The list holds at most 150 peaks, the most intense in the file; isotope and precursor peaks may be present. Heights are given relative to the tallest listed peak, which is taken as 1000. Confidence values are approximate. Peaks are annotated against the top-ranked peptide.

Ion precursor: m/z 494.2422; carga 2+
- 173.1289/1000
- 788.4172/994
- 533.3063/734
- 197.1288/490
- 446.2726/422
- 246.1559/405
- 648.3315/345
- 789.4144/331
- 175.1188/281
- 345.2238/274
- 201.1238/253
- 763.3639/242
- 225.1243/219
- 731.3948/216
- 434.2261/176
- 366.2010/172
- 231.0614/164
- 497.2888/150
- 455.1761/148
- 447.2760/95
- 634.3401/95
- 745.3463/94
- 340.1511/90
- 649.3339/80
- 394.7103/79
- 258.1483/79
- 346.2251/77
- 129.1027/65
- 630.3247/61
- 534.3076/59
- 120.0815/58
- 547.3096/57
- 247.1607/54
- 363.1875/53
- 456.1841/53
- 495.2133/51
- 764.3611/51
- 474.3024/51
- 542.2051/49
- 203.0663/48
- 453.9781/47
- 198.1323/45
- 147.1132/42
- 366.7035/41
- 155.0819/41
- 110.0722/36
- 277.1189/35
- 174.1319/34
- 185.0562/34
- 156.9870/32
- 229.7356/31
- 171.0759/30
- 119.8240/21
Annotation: 175.1188 y1, 246.1559 y2, 345.2238 y3, 446.2726 y4, 533.3063 y5, 648.3315 y6, 763.3639 y7, 225.1243 b2, 340.1511 b3, 455.1761 b4, 542.2051 b5, 258.1483 y5-H2O++, 630.3247 y6-H2O, 745.3463 y7-H2O, 197.1288 a2, 173.1289 internal TV-CO, 185.0562 internal DS-H2O, 201.1238 internal TV, 203.0663 internal DS, 231.0614 internal DD, 174.1319 internal TV-CO iso1, 198.1323 a2 iso1, 247.1607 y2 iso1, 346.2251 y3 iso1, 447.2760 y4 iso1, 456.1841 b4 iso1, 534.3076 y5 iso1, 649.3339 y6 iso1, 764.3611 y7 iso1
Top hit: [Gln->pyro-Glu]-QLDDSTVAR 0.99
Mods: cyclisation to pyroglutamate on the N-terminus; Molecular formula: C40H66N12O17; Error: +3.0 ppm; Intensity explained: 67%; Taxon: Homo sapiens; Order not fixed by the main ion series: Q1-L2

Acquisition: Sampled organism(s): Homo sapiens. The peptide ions were fragmented by HCD.